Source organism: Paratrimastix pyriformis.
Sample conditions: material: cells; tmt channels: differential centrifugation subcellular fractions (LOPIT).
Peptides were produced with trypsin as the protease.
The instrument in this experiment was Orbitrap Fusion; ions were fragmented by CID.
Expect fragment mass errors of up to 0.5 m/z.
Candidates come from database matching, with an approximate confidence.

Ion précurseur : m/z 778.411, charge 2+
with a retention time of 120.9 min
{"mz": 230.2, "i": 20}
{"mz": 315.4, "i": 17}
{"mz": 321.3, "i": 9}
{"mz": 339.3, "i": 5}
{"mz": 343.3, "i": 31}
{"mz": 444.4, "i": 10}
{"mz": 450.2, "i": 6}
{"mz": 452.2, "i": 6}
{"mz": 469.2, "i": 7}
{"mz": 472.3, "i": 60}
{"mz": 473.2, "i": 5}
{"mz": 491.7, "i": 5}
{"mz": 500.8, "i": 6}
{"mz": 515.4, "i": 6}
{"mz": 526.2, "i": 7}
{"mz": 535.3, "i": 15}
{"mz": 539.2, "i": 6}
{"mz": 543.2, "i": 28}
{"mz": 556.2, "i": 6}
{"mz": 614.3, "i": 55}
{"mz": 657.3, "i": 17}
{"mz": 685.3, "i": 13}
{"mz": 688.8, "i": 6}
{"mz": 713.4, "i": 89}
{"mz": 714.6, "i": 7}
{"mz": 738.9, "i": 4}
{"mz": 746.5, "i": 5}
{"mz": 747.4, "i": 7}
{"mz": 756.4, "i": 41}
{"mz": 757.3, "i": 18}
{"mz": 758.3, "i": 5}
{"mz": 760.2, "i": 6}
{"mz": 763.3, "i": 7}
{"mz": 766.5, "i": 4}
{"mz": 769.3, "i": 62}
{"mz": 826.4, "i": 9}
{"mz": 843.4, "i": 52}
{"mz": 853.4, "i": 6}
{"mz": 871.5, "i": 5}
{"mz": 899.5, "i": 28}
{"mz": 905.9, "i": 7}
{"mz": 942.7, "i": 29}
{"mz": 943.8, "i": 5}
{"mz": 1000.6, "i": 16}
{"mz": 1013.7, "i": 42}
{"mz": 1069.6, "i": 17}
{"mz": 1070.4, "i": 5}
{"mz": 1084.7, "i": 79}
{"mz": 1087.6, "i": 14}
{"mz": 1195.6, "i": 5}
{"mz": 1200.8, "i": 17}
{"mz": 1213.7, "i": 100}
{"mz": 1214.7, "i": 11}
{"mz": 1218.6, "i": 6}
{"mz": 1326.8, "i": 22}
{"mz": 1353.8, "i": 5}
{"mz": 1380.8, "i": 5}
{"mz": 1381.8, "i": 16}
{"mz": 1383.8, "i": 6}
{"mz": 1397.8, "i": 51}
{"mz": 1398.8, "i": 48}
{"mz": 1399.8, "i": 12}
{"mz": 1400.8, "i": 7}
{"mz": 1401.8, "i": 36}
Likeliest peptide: (+229.16)-IEAAVWTSMYR [99%]
Mods: a TMT 6/10/11-plex tag on the N-terminus
Share of listed intensity explained: 69%
Species: Paratrimastix pyriformis
Measured neutral mass: 1554.807 Da
Residues whose order the peaks leave open: none
Explained peaks: y3 at 469.2; y4 at 556.2; y5 at 657.3; y6 at 843.4; y7 at 942.7; y8 at 1013.7; y9 at 1084.7; y10 at 1213.7; b1 at 343.3; b2 at 472.3; b3 at 543.2; b4 at 614.3; b5 at 713.4; b6 at 899.5; b7 at 1000.6; b8 at 1087.6; b9 at 1218.6; b10 at 1381.8; y2-NH3 at 321.3; y3-NH3 at 452.2; y4-NH3 at 539.2; y6-NH3 at 826.4; y10-H2O at 1195.6; b8-H2O at 1069.6; b9-H2O at 1200.8; a1 at 315.4; a2 at 444.4; a3 at 515.4; a6 at 871.5; a10 at 1353.8; precursor-H2O++ at 769.3; b2 isotope at 473.2; y7 isotope at 943.8; y10 isotope at 1214.7